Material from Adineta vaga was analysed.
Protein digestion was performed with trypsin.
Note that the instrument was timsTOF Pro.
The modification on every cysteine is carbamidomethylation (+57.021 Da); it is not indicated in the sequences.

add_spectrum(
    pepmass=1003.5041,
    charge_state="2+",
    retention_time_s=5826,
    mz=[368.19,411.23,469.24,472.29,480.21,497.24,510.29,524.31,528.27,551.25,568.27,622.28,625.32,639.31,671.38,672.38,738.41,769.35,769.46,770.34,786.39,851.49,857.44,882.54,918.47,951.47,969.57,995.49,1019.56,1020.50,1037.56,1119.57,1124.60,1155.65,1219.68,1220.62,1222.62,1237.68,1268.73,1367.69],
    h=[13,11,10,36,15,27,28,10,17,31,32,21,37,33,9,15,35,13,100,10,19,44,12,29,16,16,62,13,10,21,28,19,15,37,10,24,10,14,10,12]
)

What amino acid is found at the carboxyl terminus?
That is lysine (K).

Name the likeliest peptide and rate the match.
NGPVEAAFTVYADFLTYK
Certainty: very strong
Runners-up: n/a

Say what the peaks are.
368.19: b4 | 411.23: y3 | 469.24: a5 | 480.21: b5-NH3 | 497.24: b5 | 524.31: y4 | 551.25: b6-NH3 | 568.27: b6 | 622.28: b7-NH3 | 639.31: b7 | 671.38: y5 | 769.35: b8-NH3 | 786.39: b8 | 857.44: y7 | 1020.50: y8 | 1119.57: y9 | 1220.62: y10 | 1367.69: y11

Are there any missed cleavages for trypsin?
There are none.

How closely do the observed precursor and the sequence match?
Theoretical m/z 1003.4989; mass error +5.2 ppm.